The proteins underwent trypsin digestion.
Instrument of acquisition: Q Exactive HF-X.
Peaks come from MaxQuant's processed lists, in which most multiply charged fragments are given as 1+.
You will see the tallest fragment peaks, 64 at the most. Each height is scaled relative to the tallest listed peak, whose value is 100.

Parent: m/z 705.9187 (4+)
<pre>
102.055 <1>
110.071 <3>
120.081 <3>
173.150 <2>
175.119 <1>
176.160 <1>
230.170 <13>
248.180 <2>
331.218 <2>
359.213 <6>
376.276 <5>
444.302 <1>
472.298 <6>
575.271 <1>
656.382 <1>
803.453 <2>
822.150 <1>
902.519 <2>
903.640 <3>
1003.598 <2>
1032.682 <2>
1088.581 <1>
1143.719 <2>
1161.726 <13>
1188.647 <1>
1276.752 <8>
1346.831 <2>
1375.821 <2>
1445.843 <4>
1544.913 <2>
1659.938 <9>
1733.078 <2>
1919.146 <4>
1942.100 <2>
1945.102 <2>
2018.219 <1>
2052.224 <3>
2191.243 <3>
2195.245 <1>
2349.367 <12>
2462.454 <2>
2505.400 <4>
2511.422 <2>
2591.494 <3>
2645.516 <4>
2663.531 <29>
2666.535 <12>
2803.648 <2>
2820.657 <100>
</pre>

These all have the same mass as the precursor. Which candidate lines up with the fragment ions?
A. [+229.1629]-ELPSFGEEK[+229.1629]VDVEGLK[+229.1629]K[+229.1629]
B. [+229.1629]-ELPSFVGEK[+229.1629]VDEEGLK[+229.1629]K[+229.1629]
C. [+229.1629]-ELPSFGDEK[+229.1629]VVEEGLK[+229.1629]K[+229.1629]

B
Ion types: b and y; matched: 10 for A, 20 for B and 12 for C.

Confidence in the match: near certain, 99%
Ion assignments:
imm E	102.055
imm F	120.081
tag ion	230.170
a1	331.218
b1	359.213
y1	376.276
a2	444.302
b2	472.298
b4	656.382
b5	803.453
b6	902.519
y4	903.640
y5	1032.682
b8	1088.581
y6-H2O	1143.719
y6	1161.726
y7	1276.752
y8	1375.821
b9	1445.843
b10	1544.913
b11	1659.938
y9	1733.078
y11	1919.146
y12	2018.219
y15	2349.367
y16	2462.454
precursor	2820.657